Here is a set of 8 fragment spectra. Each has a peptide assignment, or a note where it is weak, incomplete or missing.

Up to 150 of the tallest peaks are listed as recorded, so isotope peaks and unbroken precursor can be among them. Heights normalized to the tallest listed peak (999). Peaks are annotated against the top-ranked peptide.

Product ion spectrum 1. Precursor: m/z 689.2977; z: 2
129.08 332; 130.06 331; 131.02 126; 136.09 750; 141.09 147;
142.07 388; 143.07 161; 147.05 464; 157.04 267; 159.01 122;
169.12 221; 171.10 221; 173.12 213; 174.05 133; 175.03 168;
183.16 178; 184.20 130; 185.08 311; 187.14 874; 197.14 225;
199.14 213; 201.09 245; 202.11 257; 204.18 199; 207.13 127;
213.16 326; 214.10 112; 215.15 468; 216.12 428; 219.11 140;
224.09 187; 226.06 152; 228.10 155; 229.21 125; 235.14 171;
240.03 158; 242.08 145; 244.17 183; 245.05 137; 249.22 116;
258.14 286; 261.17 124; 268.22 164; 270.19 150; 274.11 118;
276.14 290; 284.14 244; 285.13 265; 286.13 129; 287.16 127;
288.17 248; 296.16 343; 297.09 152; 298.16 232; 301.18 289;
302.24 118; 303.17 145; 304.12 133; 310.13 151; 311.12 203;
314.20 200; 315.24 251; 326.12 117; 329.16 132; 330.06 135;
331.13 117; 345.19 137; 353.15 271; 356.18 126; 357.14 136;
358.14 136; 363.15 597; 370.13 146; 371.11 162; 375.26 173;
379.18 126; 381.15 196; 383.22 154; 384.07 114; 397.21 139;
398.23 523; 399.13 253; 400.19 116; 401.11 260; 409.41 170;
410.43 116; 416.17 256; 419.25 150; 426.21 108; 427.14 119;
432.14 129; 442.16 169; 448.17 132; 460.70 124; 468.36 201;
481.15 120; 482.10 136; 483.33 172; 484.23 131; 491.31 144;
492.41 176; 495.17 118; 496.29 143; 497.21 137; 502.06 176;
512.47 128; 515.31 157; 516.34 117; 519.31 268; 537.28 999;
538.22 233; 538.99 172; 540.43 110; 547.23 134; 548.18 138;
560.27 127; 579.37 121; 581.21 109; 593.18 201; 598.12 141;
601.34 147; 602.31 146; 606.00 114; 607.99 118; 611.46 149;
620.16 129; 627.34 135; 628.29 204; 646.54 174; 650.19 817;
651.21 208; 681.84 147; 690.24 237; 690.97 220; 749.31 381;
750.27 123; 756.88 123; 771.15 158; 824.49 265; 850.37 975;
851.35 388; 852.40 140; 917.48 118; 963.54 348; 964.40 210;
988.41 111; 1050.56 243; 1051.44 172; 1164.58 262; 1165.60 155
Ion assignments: no assignments
Hits: no confident match

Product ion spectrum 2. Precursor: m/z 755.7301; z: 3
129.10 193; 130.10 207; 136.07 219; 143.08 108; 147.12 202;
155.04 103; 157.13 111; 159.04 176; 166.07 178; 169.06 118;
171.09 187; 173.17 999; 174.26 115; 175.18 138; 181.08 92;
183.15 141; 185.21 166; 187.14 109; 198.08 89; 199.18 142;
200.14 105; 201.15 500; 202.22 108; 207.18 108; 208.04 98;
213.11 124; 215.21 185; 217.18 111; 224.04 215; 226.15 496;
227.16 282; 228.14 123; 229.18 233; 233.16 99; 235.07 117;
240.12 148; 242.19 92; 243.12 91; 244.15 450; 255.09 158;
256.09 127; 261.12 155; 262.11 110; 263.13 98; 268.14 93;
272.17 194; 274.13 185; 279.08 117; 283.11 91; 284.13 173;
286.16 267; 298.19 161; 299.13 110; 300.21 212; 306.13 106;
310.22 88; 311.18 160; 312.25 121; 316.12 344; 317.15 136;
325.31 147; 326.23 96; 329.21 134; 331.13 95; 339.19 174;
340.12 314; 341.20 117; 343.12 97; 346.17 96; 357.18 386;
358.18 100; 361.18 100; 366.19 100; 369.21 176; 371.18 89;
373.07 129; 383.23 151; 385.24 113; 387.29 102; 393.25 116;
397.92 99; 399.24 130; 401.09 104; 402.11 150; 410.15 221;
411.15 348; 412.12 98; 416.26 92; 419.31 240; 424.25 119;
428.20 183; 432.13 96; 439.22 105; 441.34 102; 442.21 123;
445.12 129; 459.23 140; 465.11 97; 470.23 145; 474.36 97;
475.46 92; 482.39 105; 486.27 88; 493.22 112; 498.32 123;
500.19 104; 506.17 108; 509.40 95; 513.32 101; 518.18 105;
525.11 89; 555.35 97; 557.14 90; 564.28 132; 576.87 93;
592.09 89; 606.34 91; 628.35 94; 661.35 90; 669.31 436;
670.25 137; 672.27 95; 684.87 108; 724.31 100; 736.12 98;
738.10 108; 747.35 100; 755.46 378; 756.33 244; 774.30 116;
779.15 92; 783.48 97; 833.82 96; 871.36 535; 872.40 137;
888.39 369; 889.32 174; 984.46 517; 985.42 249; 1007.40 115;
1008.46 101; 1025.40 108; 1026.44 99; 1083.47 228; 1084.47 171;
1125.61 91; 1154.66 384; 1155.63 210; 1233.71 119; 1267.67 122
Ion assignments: no assignments
Hits: no peptide assigned

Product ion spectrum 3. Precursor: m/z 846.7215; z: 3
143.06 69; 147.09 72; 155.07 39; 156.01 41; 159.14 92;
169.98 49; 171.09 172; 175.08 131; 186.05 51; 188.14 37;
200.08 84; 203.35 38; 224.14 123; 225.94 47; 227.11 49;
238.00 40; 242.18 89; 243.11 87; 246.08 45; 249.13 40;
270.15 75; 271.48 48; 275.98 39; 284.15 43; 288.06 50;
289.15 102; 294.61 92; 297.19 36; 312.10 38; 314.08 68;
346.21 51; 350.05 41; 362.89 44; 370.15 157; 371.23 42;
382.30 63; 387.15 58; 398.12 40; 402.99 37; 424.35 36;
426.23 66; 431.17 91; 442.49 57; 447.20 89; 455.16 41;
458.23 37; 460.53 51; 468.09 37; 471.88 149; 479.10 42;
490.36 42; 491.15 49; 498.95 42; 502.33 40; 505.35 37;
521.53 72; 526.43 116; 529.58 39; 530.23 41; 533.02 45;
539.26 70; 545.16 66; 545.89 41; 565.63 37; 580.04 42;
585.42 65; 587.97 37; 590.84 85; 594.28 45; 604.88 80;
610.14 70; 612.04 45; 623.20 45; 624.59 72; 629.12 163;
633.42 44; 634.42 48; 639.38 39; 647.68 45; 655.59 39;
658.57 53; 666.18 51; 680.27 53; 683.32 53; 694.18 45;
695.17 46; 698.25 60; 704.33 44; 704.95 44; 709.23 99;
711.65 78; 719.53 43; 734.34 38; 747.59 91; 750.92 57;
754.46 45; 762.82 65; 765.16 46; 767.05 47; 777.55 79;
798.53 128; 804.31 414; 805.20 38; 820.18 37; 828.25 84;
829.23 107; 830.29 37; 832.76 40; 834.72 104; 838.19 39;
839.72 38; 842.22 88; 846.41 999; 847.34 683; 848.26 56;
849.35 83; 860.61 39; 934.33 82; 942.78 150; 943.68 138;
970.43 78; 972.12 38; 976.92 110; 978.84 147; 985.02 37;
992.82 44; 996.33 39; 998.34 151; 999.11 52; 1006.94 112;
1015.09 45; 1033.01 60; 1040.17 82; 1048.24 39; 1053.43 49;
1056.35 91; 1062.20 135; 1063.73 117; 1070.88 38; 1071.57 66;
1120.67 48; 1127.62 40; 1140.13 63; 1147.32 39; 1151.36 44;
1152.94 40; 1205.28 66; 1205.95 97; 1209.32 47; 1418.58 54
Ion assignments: no assignments
Hits: unassigned

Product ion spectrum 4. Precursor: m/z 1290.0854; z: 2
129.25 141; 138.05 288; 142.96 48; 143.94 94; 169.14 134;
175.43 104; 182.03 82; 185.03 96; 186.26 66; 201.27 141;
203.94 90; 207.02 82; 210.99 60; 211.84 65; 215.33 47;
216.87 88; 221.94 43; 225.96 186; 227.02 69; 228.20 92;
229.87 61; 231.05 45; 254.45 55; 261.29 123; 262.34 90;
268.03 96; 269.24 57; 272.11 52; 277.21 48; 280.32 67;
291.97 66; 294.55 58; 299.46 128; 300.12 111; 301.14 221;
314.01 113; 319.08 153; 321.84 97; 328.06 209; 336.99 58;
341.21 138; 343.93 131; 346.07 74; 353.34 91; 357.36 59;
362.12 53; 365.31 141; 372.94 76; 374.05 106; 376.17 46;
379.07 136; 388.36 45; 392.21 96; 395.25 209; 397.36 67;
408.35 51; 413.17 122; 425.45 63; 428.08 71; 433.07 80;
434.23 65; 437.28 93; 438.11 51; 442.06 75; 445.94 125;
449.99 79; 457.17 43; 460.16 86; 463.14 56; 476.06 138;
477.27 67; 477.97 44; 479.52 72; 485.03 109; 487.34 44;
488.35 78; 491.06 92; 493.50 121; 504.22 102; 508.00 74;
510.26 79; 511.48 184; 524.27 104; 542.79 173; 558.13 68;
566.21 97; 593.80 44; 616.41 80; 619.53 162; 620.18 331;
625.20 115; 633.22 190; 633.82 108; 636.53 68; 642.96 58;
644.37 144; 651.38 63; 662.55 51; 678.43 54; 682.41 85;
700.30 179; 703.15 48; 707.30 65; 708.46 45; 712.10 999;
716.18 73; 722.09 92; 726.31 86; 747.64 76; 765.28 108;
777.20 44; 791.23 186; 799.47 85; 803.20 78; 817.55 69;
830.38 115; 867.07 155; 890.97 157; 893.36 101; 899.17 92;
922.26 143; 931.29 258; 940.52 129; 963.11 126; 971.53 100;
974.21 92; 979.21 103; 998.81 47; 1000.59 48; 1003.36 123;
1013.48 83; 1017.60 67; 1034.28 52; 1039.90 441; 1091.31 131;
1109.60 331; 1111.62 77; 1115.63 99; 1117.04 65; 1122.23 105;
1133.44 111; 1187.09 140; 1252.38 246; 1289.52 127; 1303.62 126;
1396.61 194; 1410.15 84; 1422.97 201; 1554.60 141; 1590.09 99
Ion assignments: no assignments
Hits: no reliable match

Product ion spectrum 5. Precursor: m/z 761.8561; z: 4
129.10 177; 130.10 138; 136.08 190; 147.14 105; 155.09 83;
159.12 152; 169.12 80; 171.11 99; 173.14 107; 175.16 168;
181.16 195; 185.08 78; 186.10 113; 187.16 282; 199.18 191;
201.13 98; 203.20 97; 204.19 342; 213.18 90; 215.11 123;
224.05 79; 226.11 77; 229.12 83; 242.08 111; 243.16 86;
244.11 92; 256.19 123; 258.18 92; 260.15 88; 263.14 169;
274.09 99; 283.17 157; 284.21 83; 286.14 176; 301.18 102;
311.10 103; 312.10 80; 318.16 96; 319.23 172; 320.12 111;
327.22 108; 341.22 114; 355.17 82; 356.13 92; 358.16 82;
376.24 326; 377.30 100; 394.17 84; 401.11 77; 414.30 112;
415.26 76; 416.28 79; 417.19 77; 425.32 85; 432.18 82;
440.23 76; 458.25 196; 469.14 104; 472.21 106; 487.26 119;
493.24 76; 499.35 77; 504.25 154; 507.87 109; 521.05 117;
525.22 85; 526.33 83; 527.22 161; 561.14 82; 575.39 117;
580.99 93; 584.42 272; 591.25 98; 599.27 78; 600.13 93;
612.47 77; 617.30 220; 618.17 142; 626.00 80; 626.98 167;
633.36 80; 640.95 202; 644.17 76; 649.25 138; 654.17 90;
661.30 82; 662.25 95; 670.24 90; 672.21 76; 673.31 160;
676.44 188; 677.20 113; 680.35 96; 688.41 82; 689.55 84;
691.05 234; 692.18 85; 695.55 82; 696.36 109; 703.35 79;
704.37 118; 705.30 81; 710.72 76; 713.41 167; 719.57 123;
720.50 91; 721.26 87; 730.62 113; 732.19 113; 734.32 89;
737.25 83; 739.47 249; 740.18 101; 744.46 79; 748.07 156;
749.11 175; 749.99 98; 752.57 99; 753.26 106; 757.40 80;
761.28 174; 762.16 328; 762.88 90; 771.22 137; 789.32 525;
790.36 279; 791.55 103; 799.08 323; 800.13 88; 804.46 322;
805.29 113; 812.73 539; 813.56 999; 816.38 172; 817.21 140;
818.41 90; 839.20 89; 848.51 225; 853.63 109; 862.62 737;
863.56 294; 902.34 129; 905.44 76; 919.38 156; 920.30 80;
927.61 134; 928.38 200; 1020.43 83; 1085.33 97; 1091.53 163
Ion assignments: no assignments
Hits: no confident match

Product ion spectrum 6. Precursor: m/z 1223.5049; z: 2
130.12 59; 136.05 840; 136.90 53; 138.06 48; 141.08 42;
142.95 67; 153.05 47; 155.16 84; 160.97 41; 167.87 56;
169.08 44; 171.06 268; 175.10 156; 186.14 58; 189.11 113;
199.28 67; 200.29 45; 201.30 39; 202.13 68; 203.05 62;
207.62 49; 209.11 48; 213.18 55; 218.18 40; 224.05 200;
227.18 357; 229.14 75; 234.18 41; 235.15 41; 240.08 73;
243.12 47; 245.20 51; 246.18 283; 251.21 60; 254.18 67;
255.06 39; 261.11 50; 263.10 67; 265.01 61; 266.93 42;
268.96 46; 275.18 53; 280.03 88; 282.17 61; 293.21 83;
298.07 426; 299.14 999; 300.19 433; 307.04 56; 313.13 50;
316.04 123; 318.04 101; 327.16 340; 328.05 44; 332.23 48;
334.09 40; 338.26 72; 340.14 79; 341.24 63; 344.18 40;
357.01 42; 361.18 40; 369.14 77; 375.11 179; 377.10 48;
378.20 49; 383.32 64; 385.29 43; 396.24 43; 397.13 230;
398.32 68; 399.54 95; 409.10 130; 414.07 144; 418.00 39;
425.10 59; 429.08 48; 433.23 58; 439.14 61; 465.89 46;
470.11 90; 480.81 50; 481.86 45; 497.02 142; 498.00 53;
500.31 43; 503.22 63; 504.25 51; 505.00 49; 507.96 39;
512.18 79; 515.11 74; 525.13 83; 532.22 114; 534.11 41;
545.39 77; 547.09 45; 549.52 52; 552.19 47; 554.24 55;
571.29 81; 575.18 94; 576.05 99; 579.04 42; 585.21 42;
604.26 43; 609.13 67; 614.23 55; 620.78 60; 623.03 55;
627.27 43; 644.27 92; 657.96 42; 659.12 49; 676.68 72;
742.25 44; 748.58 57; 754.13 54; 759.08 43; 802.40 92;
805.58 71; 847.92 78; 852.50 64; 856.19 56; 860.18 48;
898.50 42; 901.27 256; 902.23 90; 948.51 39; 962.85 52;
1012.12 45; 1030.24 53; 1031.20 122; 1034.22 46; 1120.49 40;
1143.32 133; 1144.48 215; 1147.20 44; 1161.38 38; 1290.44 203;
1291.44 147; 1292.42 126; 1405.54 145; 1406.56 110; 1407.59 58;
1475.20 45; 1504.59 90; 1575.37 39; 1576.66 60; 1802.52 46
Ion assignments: no assignments
Hits: no reliable match

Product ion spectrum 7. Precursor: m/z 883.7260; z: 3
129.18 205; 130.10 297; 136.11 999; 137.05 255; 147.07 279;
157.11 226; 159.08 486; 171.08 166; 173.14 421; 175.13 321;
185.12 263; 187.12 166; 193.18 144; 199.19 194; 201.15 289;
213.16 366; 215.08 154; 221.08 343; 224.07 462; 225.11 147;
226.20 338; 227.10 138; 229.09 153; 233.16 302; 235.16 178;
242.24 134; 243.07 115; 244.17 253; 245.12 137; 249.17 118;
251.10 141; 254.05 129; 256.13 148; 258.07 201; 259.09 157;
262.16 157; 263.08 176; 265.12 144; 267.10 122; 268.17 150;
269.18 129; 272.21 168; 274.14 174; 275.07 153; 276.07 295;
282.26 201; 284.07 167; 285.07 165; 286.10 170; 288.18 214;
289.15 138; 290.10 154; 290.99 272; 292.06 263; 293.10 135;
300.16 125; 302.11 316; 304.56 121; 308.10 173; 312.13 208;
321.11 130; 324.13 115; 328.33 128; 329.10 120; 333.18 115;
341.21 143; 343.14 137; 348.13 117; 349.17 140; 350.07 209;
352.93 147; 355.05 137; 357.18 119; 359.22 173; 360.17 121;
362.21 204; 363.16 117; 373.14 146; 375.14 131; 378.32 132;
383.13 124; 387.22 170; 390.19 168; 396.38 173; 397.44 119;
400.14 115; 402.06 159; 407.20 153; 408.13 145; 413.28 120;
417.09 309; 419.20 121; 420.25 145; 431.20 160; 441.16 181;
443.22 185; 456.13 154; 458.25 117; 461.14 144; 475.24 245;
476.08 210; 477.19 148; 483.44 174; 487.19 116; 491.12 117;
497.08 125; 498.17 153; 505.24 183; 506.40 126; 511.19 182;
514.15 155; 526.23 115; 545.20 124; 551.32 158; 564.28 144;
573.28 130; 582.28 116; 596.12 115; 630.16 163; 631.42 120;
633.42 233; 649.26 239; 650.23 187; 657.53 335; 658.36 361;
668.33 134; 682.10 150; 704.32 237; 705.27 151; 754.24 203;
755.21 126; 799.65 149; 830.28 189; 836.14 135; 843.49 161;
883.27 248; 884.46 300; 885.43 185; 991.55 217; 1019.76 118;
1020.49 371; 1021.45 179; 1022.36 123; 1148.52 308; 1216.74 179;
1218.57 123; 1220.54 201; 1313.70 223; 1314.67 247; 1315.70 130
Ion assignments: no assignments
Hits: not identified

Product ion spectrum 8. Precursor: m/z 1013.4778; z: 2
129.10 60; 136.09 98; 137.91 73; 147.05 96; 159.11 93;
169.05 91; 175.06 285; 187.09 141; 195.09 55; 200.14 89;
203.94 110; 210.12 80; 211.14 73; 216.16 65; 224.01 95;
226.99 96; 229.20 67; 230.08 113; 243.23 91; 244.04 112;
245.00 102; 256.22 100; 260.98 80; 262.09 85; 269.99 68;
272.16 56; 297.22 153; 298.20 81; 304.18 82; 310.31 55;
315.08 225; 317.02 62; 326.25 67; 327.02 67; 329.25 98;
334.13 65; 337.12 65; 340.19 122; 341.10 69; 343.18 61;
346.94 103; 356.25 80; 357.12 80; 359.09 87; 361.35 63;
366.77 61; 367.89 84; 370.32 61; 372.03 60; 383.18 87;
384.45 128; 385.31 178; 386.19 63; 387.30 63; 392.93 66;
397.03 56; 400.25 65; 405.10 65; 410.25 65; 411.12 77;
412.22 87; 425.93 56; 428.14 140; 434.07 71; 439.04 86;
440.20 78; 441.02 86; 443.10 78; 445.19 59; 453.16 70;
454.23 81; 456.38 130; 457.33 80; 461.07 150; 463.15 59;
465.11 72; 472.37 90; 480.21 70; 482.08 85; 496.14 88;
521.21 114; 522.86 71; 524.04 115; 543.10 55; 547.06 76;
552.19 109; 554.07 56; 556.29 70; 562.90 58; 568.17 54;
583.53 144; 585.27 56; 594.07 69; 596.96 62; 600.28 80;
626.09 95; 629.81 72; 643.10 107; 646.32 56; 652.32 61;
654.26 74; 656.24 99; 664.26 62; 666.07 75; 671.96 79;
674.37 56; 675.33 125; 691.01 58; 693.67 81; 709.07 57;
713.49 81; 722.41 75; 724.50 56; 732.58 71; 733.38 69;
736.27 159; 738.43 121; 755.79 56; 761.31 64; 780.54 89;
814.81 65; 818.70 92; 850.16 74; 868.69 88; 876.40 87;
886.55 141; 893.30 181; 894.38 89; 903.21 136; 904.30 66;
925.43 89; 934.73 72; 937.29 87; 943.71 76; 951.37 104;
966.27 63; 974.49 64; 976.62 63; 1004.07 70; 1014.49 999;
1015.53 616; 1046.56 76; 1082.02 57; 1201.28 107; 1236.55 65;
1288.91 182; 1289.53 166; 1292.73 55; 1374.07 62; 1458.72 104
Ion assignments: no assignments
Hits: unassigned

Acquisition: Sample species: Mus musculus. Measured on Orbitrap Fusion Lumos. Fragment tolerance: 0.5 m/z.